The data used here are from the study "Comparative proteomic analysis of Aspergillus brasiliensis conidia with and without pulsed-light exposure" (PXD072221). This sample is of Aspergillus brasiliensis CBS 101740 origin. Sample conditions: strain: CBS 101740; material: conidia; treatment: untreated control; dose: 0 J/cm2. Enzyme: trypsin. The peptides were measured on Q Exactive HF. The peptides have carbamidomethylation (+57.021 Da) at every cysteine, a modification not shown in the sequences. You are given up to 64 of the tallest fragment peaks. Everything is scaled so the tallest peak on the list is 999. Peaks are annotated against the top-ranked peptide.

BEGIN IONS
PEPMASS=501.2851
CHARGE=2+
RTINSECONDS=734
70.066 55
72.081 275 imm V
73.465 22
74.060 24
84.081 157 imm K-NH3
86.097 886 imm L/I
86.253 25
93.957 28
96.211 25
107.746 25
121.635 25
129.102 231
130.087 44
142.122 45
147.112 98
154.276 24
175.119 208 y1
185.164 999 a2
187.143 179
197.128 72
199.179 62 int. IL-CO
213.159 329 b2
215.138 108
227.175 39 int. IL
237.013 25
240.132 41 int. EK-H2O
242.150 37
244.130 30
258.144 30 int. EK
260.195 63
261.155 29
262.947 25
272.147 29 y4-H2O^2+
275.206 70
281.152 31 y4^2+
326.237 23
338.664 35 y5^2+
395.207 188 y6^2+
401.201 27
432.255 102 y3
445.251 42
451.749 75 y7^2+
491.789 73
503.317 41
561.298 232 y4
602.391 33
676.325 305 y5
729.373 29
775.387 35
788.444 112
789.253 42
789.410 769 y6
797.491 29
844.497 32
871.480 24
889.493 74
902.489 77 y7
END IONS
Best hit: VILDEKER
Conf.: firm, 99%
Could also be: none found
Modifications: none
Elemental formula: C43H76N12O15
Theoretical neutral mass: 1000.5553 Da
Explained intensity: 72%
Organism: Aspergillus brasiliensis
Measured neutral mass: 1000.556 Da
Residues whose order the peaks leave open: K6-E7